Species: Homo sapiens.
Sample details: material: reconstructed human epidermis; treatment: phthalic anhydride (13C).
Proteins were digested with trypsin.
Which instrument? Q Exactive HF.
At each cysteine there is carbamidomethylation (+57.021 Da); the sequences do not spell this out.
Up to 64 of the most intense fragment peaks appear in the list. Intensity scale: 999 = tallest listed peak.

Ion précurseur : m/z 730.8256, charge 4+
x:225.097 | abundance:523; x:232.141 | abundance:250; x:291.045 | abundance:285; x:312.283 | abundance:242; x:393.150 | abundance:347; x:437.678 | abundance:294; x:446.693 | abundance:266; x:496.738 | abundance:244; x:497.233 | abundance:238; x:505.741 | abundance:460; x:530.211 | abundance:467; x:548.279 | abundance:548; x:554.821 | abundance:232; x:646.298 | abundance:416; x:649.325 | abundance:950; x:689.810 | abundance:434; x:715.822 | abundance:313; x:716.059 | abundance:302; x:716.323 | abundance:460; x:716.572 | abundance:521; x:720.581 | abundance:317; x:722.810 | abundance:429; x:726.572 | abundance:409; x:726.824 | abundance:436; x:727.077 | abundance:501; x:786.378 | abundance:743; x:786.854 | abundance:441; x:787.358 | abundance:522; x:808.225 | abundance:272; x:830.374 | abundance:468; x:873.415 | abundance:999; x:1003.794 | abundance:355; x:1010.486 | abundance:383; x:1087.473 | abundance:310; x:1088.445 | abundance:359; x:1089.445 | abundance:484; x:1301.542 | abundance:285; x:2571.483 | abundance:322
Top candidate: QGSHHEQSVDRSGHSGSHHSHTTSQGR
Match probability: 0.90
Chemical formula: C114H174N48O44; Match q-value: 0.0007; Protein match: Filaggrin (FLG, P20930); Taxon: Homo sapiens; Precursor neutral mass: 2919.273 Da; Order taken from the database: Q1-R11, G13-H14, G16-H18, T23-Q25, G26-R27
Explained peaks:
mz,ion
232.141,y2+
548.279,y5+
649.325,y6+
786.378,y7+
873.415,y8+
1010.486,y9+
505.741,y9++
646.298,y12++
689.810,y13++
786.854,y15++
830.374,y16++
496.738,y9-H2O++
497.233,y9-NH3++
393.150,b4-NH3+
530.211,b5-NH3+
437.678,b8-NH3++
1088.445,b10-NH3+
726.572,precursor-NH3++++
225.097,int(SH)
726.824,precursor-NH3++++ M+1
727.077,precursor-NH3++++ M+2
787.358,y15++ M+1
1089.445,b10-NH3+ M+1